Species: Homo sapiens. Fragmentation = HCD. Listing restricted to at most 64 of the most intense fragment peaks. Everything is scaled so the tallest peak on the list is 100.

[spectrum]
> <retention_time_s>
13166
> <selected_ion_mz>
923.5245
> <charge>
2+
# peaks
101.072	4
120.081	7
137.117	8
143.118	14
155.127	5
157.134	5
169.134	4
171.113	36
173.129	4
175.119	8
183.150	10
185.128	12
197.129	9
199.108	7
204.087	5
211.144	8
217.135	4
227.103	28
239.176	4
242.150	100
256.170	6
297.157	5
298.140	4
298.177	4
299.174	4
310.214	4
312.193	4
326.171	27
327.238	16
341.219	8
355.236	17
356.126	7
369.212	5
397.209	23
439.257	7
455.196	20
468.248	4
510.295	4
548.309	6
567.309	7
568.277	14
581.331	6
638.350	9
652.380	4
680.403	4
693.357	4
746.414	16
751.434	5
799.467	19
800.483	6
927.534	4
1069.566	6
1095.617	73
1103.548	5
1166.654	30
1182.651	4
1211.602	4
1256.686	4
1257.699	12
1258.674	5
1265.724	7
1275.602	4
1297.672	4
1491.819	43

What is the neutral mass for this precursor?
The value is 1845.034 Da, the product of (m/z − 1.00728) and 2.

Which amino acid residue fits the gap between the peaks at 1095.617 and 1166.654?
The gap is 71.037, which matches alanine (A), residue mass 71.037.

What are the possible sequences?
AVALPEVAPAQPLTEALR
How sure: firm, 99%

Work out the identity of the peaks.
mz,ion
242.150,b3
1095.617,y10
1491.819,y14
171.113,b2
1166.654,y11
227.103,int PE
326.171,int PEV
397.209,int PEVA
799.467,y7
355.236,b4
327.238,a4
746.414,y14++
143.118,a2
185.128,int AL
183.150,int LP-CO
175.119,y1
211.144,int LP
1265.724,y12
439.257,int LPEV
199.108,int PE-CO
581.331,b6
548.309,y10++
157.134,int AL-CO
751.434,b8
297.157,int PAQ
312.193,int PLT
101.072,imm Q
680.403,b7
927.534,y8

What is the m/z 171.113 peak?
m/z 171.113 corresponds to b2, i.e. the first 2 residues (AV), charge 1+.

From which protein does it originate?
Integrator complex assembly factor BRAT1 (BRAT1, Q6PJG6), residues 676 to 693.

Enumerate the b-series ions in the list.
b2, b3, b4, b6, b7 and b8.

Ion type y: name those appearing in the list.
y1, y7, y8, y10, y11, y12 and y14.